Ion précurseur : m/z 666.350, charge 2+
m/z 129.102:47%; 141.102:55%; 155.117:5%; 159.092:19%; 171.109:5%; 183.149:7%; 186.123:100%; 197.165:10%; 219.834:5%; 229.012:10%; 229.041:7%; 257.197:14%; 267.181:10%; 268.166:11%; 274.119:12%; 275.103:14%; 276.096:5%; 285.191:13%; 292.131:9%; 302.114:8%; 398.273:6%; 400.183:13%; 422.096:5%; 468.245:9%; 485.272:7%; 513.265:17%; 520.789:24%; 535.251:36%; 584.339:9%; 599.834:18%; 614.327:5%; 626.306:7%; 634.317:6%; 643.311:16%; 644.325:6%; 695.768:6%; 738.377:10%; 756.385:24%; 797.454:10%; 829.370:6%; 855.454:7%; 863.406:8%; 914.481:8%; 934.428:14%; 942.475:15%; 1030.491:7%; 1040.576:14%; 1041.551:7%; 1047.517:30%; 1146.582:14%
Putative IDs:
1. (+57.02)-KVIADNVKDWS (70%)
2. K(+57.02)VIADNVKDWS (20%)
Protein: Triosephosphate isomerase (TPI1, P60174)
Position in protein: 149-159
Species: Homo sapiens
Fragment annotation (top candidate): b1 at 186.123, y4 at 535.251, y9 at 1047.517, b9^2 at 520.789, imm. W at 159.092, b9 at 1040.576, y8 at 934.428, y10 at 1146.582, a2 at 257.197, b2 at 285.191, ADNV internal at 400.183, y2-18 at 274.119, b2-17 at 268.166, b7 at 797.454, b2-18 at 267.181, y2 at 292.131, b5 at 584.339, y7 at 863.406, DW internal at 302.114, y9-17 at 1030.491, b3 at 398.273, y5 at 634.317

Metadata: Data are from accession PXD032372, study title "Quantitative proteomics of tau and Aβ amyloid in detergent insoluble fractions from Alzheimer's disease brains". The biological material was derived from Homo sapiens. The sample: material: frontal cortex; clinical group: Alzheimer's disease. The digesting enzyme was Lys-N. Measured on Orbitrap Eclipse (HCD).